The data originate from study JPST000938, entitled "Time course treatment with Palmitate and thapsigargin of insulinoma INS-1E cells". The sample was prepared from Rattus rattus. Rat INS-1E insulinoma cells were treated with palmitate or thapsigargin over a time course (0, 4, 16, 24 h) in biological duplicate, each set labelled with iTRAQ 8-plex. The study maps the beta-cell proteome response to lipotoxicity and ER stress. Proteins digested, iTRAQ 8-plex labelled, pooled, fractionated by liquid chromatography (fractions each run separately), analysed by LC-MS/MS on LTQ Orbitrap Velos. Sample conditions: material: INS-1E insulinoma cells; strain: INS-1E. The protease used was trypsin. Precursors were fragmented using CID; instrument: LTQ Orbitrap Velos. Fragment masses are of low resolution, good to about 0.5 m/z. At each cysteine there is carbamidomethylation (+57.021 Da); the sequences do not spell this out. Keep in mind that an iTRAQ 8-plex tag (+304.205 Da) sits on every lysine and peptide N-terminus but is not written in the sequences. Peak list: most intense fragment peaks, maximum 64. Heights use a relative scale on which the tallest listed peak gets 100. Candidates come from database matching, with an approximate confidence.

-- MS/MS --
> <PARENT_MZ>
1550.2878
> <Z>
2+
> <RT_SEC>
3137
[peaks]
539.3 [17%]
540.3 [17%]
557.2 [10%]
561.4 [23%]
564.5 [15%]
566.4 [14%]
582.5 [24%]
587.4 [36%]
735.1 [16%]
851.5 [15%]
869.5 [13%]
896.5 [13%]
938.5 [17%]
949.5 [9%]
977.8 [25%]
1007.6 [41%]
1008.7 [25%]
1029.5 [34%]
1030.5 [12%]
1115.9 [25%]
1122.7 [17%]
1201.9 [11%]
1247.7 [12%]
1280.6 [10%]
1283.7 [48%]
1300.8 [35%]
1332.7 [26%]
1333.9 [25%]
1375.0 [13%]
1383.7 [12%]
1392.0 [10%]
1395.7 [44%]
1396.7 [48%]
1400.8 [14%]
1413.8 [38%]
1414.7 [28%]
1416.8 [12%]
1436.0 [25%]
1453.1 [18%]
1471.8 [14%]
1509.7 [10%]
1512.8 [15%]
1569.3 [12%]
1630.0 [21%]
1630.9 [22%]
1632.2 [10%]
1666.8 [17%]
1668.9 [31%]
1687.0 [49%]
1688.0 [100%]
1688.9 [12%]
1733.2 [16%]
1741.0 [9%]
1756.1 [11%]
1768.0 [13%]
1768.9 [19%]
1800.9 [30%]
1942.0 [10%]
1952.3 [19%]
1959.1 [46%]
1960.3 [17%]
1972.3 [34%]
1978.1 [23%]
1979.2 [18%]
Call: SFSNECLGTIGPVTPLDASDFALDIR (confidence 0.90)
PTMs: only the fixed ones | Theoretical neutral mass: 3098.5537 Da | Backbone bonds with an ion: 11 of 25 | Protein: Peptidylglycine alpha-amidating monooxygenase (Pam, P14925) | Position in protein: 42-67 | Precursor neutral mass: 3098.561 Da | Order not shown by the fragments: S1-F2, S3-E5, L7-T9, P12-V13, P15-L16, A18-F21, A22-R26
Identified fragments: 1687.0 (y16), 1283.7 (b9-NH3), 1396.7 (b10-NH3), 1395.7 (b10-H2O), 1007.6 (y9), 1413.8 (b10), 587.4 (y5), 1300.8 (b9), 1029.5 (b6), 1414.7 (b10 iso1), 1332.7 (y12), 1333.9 (y12 iso1), 1008.7 (y9 iso1), 1978.1 (b16), 1630.9 (y15 iso1), 1630.0 (y15), 1979.2 (b16 iso1), 539.3 (b2), 1122.7 (y10), 1666.8 (b13), 851.5 (b5-H2O), 1768.0 (b14), 869.5 (b5), 1416.8 (y13-NH3), 1030.5 (b6 iso1)